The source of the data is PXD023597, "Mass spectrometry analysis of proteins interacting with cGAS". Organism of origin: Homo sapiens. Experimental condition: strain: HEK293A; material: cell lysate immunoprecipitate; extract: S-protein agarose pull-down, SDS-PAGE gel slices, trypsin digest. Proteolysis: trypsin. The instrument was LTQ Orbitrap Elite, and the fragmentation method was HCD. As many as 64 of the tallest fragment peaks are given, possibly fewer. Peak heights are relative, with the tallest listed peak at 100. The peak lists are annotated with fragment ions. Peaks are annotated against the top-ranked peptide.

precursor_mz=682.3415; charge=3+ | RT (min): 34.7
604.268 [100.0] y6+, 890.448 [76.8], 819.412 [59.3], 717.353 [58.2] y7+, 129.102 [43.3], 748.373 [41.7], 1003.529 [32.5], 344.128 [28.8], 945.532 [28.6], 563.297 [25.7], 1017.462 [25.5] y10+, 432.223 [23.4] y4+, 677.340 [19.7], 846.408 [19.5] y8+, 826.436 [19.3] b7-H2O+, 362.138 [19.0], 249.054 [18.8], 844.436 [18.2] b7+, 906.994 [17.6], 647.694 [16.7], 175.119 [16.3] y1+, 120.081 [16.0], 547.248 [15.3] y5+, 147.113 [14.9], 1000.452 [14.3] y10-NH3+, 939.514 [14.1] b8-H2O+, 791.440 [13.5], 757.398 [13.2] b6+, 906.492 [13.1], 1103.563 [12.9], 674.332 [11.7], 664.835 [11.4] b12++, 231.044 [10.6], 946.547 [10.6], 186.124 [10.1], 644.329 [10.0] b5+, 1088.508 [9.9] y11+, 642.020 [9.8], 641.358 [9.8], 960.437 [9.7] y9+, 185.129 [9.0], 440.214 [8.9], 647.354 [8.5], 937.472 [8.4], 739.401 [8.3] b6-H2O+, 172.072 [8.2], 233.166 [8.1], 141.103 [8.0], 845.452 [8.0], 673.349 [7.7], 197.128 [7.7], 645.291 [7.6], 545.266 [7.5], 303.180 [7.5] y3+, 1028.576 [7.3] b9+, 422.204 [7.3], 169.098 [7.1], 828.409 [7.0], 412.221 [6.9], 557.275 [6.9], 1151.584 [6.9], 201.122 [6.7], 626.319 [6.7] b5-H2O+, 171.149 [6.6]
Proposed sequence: ESLK[+57.0215]ELSLAGNELGDEGAR [0.35]; [+57.0215]-ESLKELSLAGNELGDEGAR [0.20]; ESLKE[+57.0215]LSLAGNELGDEGAR [0.10]; E[+57.0215]SLKELSLAGNELGDEGAR [0.10]
Measured neutral mass: 2044.003 Da